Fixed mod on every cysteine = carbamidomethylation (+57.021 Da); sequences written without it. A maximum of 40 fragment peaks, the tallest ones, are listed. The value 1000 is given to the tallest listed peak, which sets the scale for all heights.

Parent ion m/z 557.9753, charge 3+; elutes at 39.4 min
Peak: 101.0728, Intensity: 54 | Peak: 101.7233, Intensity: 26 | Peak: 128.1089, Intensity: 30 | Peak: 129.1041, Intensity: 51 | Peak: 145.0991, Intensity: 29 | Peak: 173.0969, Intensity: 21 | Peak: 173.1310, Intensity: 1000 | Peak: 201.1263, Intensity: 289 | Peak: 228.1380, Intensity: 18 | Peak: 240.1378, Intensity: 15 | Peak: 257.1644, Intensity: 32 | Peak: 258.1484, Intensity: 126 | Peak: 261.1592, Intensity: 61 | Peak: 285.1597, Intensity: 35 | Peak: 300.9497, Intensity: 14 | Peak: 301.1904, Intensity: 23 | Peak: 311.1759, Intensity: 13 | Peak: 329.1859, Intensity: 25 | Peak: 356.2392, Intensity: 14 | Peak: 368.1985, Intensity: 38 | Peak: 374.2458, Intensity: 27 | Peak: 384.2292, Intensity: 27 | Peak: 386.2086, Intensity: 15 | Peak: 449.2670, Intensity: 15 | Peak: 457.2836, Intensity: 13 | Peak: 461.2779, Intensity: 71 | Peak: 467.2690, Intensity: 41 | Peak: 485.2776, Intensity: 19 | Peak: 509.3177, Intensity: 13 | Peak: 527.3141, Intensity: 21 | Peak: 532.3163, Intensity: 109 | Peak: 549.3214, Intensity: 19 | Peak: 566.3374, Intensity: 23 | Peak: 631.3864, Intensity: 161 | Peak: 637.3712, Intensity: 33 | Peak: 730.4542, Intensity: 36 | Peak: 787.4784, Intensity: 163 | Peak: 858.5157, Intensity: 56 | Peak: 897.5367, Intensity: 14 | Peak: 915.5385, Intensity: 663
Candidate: TANIALIHYADGEKR
Estimated probability: 0.60
Alternative assignments: DLLASVDLAAEADQLK - 0.10; something unlisted - 0.30
The evidence is split between these peptides.
Observed mass: 1670.904 Da
Ions assigned, taking the likeliest candidate: 145.0991 [a2], 566.3374 [b6-H2O]

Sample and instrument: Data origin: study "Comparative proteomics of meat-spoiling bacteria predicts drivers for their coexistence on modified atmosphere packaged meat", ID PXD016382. Sample details: material: bacterial cells; medium: meat simulation medium; time: exponential growth phase. Enzymatic digestion was performed using trypsin. MS instrument: Q Exactive HF-X | fragmentation: HCD.